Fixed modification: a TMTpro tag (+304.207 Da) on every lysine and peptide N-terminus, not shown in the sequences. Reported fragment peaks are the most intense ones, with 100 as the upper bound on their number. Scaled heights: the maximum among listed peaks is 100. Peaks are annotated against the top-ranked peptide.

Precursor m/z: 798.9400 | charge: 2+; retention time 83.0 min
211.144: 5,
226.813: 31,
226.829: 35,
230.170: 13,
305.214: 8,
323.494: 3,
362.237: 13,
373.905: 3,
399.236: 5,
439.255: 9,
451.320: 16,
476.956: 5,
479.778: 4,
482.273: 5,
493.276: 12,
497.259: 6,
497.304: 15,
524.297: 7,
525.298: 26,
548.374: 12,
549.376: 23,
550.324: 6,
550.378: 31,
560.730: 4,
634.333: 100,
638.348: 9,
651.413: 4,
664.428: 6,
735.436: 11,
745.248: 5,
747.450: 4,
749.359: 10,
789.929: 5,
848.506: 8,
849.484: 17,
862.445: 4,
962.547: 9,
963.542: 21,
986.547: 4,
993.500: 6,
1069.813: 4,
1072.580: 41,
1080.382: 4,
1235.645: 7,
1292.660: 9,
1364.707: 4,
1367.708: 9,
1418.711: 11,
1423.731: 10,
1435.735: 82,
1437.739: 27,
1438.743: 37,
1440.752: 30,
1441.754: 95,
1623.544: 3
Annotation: 634.333: y6, 749.359: y7 +D, 862.445: y8 +L, 1072.580: y10 +PL, 1235.645: y11 +Y, 362.237: b1 +G, 525.298: b2 +Y, 735.436: b4 +PL, 963.542: b6 +LD, 399.236: y4-NH3, 497.304: a2, 789.929: precursor-H2O++, 439.255: internal PLLD, 305.214: cleaved tag
Possible peptides: {"GYPLLDMSAGLR": "90%"}
PTMs: only the fixed ones
Elemental formula: C65[13C]7H118N16[15N]2O20S
Theoretical neutral mass: 1595.8666 Da
Precursor error: -0.7 ppm
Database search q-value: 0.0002
Source protein: Hypothetical abductin-like protein (Bd0834, Q6MPL5)
Taxon: Bdellovibrio bacteriovorus
Measured neutral mass: 1595.865 Da
Residues whose order the peaks leave open: P3-L4, M7-R12

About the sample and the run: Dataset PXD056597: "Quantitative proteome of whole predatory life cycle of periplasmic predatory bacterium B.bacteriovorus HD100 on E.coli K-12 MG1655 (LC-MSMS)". Sample organism: Bdellovibrio bacteriovorus HD100. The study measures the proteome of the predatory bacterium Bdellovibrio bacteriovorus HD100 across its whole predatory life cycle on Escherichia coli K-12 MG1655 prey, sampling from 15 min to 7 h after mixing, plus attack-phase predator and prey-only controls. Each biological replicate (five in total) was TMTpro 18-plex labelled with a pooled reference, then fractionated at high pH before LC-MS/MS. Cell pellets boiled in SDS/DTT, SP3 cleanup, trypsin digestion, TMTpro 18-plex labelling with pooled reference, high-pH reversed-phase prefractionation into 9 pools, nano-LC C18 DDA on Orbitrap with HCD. Experimental condition: strain: HD100 and K-12 MG1655; material: cell pellet; genotype: wild type; medium: Ca/HEPES buffer. The sample was digested using trypsin. What were the spectra measured on? Orbitrap Fusion Lumos.